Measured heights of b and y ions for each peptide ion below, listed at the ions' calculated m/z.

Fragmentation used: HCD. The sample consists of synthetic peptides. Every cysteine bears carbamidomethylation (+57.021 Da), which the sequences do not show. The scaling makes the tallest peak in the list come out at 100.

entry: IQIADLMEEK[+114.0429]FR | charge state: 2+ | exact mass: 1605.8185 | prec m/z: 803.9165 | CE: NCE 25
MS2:
(175.119 15) = y1+
(242.150 100) = b2+
(322.187 12) = y2+
(355.234 33) = b3+
(426.271 11) = b4+
(541.298 14) = b5+
(564.325 13) = y3+
(654.382 11) = b6+
(683.345 28) = y10++
(693.368 11) = y4+
(747.375 40) = y11++
(785.423 18) = b7+
(822.410 33) = y5+
(953.451 58) = y6+
(1066.535 33) = y7+
(1181.562 40) = y8+
(1252.599 83) = y9+
(1285.646 9) = b10+
(1365.683 88) = y10+

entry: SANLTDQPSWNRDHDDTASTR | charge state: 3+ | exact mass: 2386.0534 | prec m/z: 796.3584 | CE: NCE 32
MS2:
(159.076 20) = b2+
(175.119 8) = y1+
(273.119 37) = b3+
(276.167 1) = y2+
(363.199 1) = y3+
(386.203 10) = b4+
(451.702 2) = y8++
(487.251 4) = b5+
(535.283 33) = y5+
(587.266 3) = y10++
(602.278 3) = b6+
(644.287 7) = y11++
(650.310 22) = y6+
(730.337 2) = b7+
(737.327 5) = y12++
(765.337 6) = y7+
(780.843 8) = y13++
(811.869 2) = b14++
(829.369 100) = y14++
(893.399 53) = y15++
(902.396 15) = y8+
(950.912 44) = y16++
(1001.436 78) = y17++
(1017.423 3) = y9+
(1057.978 19) = y18++
(1100.501 4) = b10+
(1106.978 4) = b20++
(1114.999 14) = y19++

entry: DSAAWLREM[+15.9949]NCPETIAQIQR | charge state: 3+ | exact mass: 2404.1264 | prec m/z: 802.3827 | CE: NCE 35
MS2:
(175.119 100) = y1+
(203.066 12) = b2+
(274.103 41) = b3+
(303.178 15) = y2+
(345.140 30) = b4+
(416.262 13) = y3+
(528.296 8) = y9++
(531.220 13) = b5+
(544.320 22) = y4+
(615.357 68) = y5+
(800.405 9) = b7+
(829.489 53) = y7+
(929.448 9) = b8+
(937.964 14) = y15++
(958.532 13) = y8+
(1031.004 15) = y16++
(1055.584 76) = y9+
(1066.522 14) = y17++

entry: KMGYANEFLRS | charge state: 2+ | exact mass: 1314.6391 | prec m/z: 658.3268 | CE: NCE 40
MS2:
(260.143 10) = b2+
(262.151 12) = y2+
(317.164 3) = b3+
(375.235 10) = y3+
(522.303 28) = y4+
(651.346 12) = y5+
(765.389 25) = y6+
(836.426 42) = y7+
(999.489 15) = y8+
(1054.503 3) = b9+
(1056.511 100) = y9+
(1187.551 68) = y10+

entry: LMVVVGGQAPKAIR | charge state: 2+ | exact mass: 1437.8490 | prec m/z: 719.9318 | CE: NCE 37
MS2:
(175.119 17) = y1+
(245.132 100) = b2+
(288.203 3) = y2+
(344.200 51) = b3+
(359.240 2) = y3+
(420.756 2) = y8++
(443.269 7) = b4+
(449.267 11) = y9++
(498.801 10) = y10++
(548.335 3) = y11++
(584.388 21) = y5+
(655.425 15) = y6+
(783.484 6) = y7+
(840.505 21) = y8+
(897.526 100) = y9+
(996.595 72) = y10+
(1095.663 32) = y11+
(1194.732 14) = y12+

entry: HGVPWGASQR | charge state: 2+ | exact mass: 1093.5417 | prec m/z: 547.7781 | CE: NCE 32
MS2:
(175.119 5) = y1+
(195.088 51) = b2+
(294.156 46) = b3+
(390.210 1) = y3+
(401.204 7) = y7++
(450.738 1) = y8++
(518.268 6) = y5+
(704.347 5) = y6+
(705.347 2) = b7+
(801.400 100) = y7+
(900.469 10) = y8+
(957.490 21) = y9+

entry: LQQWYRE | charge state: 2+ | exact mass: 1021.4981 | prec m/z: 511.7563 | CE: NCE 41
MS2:
(148.060 64) = y1+
(242.150 40) = b2+
(304.162 35) = y2+
(467.225 61) = y3+
(653.304 70) = y4+
(781.363 100) = y5+
(909.421 24) = y6+

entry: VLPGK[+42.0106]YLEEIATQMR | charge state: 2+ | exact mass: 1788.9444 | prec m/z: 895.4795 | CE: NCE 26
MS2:
(213.160 1) = b2+
(434.218 1) = y3+
(535.266 2) = y4+
(537.340 1) = b5+
(606.303 5) = y5+
(712.366 1) = y11++
(719.387 3) = y6+
(789.403 100) = y13++
(845.945 3) = y14++
(848.429 4) = y7+
(977.472 5) = y8+
(1090.556 6) = y9+
(1253.620 7) = y10+
(1480.746 1) = y12+
(1577.799 4) = y13+

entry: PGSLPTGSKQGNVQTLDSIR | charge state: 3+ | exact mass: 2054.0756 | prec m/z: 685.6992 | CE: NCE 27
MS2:
(155.081 6) = b2+
(175.119 4) = y1+
(242.114 14) = b3+
(355.198 22) = b4+
(375.235 6) = y3+
(477.256 1) = b10++
(490.262 3) = y4+
(553.298 3) = b6+
(562.788 3) = b12++
(603.346 3) = y5+
(612.323 4) = b13++
(676.352 6) = b14++
(697.352 1) = b8+
(704.394 9) = y6+
(723.389 1) = y13++
(751.900 4) = y14++
(802.424 6) = y15++
(832.452 11) = y7+
(840.931 3) = b17++
(850.950 100) = y16++
(907.492 4) = y17++
(931.521 1) = y8+
(951.008 8) = y18++
(979.519 11) = y19++
(1102.585 4) = y10+
(1230.644 1) = y11+

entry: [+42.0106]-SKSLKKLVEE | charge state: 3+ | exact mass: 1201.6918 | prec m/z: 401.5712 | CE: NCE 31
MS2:
(148.060 100) = y1+
(258.145 7) = b2+
(277.103 5) = y2+
(345.177 13) = b3+
(357.729 9) = b6++
(373.226 1) = y6++
(376.171 1) = y3+
(414.271 19) = b7++
(458.261 8) = b4+
(463.805 36) = b8++
(473.284 6) = y8++
(528.327 22) = b9++
(537.332 13) = y9++
(586.356 9) = b5+
(617.350 10) = y5+
(714.451 6) = b6+
(745.445 4) = y6+
(827.535 6) = b7+
(926.603 2) = b8+
(945.562 1) = y8+

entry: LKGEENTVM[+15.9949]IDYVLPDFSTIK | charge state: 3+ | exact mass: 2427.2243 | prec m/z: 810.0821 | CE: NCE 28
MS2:
(147.113 2) = y1+
(242.186 4) = b2+
(361.245 2) = y3+
(404.216 19) = y7++
(448.277 2) = y4+
(460.758 6) = y8++
(509.747 9) = b9++
(557.293 3) = b5+
(566.289 3) = b10++
(595.345 8) = y5+
(623.803 21) = b11++
(671.336 3) = b6+
(705.334 10) = b12++
(710.372 5) = y6+
(754.869 4) = b13++
(772.384 6) = b7+
(779.397 2) = y13++
(807.425 100) = y7+
(871.452 13) = b8+
(920.509 43) = y8+
(1018.487 9) = b9+
(1019.577 20) = y9+
(1131.571 3) = b10+
(1182.641 11) = y10+
(1246.598 9) = b11+
(1297.667 8) = y11+
(1409.662 4) = b12+
(1508.730 3) = b13+

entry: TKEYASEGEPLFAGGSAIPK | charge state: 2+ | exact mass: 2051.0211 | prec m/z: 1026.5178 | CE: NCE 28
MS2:
(147.113 4) = y1+
(230.150 15) = b2+
(244.166 100) = y2+
(357.250 8) = y3+
(359.193 17) = b3+
(428.287 3) = y4+
(515.319 1) = y5+
(522.256 12) = b4+
(572.340 5) = y6+
(593.293 18) = b5+
(629.362 15) = y7+
(680.325 8) = b6+
(700.399 15) = y8+
(712.341 4) = b13++
(769.362 5) = b15++
(809.368 19) = b7+
(812.878 5) = b16++
(847.467 10) = y9+
(848.397 9) = b17++
(866.389 8) = b8+
(904.939 6) = b18++
(911.947 1) = y18++
(975.994 4) = y19++
(995.432 50) = b9+
(1057.604 76) = y11+
(1092.484 1) = b10+
(1186.647 6) = y12+
(1205.568 7) = b11+
(1243.668 29) = y13+
(1352.637 10) = b12+
(1372.711 10) = y14+
(1423.674 6) = b13+
(1459.743 21) = y15+
(1530.780 9) = y16+
(1693.843 6) = y17+
(1695.786 3) = b17+
(1808.870 15) = b18+
(1822.886 3) = y18+